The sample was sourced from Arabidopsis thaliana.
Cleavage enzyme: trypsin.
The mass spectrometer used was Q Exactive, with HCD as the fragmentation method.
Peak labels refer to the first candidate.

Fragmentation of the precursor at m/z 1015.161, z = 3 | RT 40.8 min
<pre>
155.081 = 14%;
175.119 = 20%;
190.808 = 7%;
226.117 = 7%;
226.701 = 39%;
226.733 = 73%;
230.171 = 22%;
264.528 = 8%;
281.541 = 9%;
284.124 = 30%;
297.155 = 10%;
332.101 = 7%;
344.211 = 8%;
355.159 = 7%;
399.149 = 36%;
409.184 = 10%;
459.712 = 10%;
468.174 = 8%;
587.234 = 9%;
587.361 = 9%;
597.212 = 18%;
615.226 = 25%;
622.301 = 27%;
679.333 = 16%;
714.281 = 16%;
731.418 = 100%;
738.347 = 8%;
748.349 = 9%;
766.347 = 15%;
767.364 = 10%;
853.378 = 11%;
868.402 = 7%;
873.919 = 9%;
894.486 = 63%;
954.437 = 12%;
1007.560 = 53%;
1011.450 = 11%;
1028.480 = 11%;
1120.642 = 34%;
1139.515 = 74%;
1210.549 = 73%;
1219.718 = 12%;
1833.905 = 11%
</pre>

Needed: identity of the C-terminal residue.
That is arginine (R).

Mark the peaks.
731.418 = y6, 1139.515 = b9, 1210.549 = b10, 894.486 = y7, 1007.560 = y8, 399.149 = internal PGED, 1120.642 = y9, 284.124 = internal PGE, 622.301 = b3, 615.226 = internal PGEDSE, 230.171 = cleaved tag, 175.119 = y1, 679.333 = b4, 766.347 = b5, 155.081 = internal PG, 1219.718 = y10, 954.437 = b7, 853.378 = b6, 1833.905 = y16, 1011.450 = b8, 297.155 = internal QAP, 767.364 = b5+i, 748.349 = b5-18, 344.211 = b1, 355.159 = internal APGE, 226.117 = internal PQ

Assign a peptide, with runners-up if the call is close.
(tmt)-NYDGSSTGQAPGEDSEVILYPQAIFR (99%)

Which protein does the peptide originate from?
Glutamine synthetase, chloroplastic/mitochondrial (GLN2, Q43127), residues 112 to 137; number of other genes with the same peptide: 2.

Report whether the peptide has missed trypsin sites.
Zero.